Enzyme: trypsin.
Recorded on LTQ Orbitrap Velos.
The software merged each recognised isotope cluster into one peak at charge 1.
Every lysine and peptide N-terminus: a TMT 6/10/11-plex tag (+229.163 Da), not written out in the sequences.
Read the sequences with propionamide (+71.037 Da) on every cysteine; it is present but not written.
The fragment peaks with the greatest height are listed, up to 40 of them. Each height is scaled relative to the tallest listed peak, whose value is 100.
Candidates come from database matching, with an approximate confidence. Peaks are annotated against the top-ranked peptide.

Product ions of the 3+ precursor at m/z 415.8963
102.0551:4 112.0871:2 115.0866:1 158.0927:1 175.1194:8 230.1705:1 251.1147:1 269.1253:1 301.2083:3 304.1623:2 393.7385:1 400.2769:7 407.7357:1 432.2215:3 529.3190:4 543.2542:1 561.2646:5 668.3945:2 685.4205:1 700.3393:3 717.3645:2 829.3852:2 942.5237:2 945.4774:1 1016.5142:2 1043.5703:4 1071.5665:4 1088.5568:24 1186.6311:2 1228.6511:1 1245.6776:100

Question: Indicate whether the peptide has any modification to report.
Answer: No, there is none to report.

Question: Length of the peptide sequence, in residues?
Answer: Number of residues: 8.

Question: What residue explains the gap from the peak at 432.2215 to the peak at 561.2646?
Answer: A residue mass of 129.0426, that of glutamate (E), matches the observed gap of 129.0431.

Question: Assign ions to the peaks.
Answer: y1 +R = 175.1194; y2 +E = 304.1623; y3 +Q = 432.2215; y4 +E = 561.2646; y5 +R = 717.3645; y7 +VE = 945.4774; b1 +A = 301.2083; b2 +V = 400.2769; b3 +E = 529.3190; b4 +R = 685.4205; b5^2+ +E = 407.7357; b6 +Q = 942.5237; b7 +E = 1071.5665; y1-NH3 = 158.0927; y4-H2O = 543.2542; y5-NH3 = 700.3393; y6-NH3 = 829.3852; b4-NH3 = 668.3945; a7 = 1043.5703; precursor = 1245.6776; imm E = 102.0551; imm R-NH3 = 112.0871; tag ion = 230.1705

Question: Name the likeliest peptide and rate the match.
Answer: AVEREQER
How sure: firm
Close rivals: none found

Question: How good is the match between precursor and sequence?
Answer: Expected m/z 415.8965; deviation -0.4 ppm.

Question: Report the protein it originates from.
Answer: Potassium/sodium hyperpolarization-activated cyclic nucleotide-gated channel 2 (Hcn2, O88703), residues 161 to 168; the same sequence is also encoded elsewhere (other genes: 1).